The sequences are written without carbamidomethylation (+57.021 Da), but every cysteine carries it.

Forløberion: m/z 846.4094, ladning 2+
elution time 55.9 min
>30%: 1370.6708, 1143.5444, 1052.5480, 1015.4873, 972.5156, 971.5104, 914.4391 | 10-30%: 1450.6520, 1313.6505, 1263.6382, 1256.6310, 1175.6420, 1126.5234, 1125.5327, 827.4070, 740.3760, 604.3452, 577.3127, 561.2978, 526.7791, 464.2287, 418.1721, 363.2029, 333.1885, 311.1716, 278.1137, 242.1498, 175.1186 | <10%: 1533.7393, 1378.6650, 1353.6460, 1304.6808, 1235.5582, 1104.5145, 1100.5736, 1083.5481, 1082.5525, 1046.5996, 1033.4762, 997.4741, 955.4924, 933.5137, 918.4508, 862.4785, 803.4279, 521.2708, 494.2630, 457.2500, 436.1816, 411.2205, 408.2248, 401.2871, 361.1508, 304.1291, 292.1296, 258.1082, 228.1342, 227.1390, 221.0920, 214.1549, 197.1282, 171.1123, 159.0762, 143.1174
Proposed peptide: SAYGGLQTSSYLMSAR
Match confidence: 0.99
PTMs: none
Formula: C72H114N20O25S
Calculated monoisotopic mass: 1690.7985 Da
Precursor mass error: +3.4 ppm
Intensity explained: 63%
Bonds covered: 13 of 15
Taxon: Zalophus californianus
Annotated peaks: 143.12 is int. GL-CO, 159.08 is b2+, 171.11 is int. GL, 175.12 is y1+, 214.15 is int. LQ-CO, 221.09 is int. YG, 228.13 is int. GGL, 242.15 is int. LQ, 278.11 is int. YGG, 292.13 is int. AYG, 304.13 is b3-H2O+, 333.19 is y3+, 361.15 is b4-H2O+, 418.17 is b5-H2O+, 436.18 is b5+, 464.23 is y4+, 577.31 is y5+, 740.38 is y6+, 827.41 is y7+, 914.44 is y8+, 997.47 is y9-H2O+, 1015.49 is y9+, 1125.53 is y10-H2O+, 1126.52 is y10-NH3+, 1143.54 is y10+, 1256.63 is y11+, 1313.65 is y12+, 1353.65 is y13-NH3+, 1370.67 is y13+, 1533.74 is y14+

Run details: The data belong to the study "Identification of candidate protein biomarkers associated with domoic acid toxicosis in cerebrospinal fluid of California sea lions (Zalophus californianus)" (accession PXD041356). Source species: Zalophus californianus. Sample conditions: material: cerebrospinal fluid; setting: stranded animals in rehabilitation, collected post-mortem. The proteins underwent trypsin digestion. These spectra were measured on Orbitrap Fusion Lumos.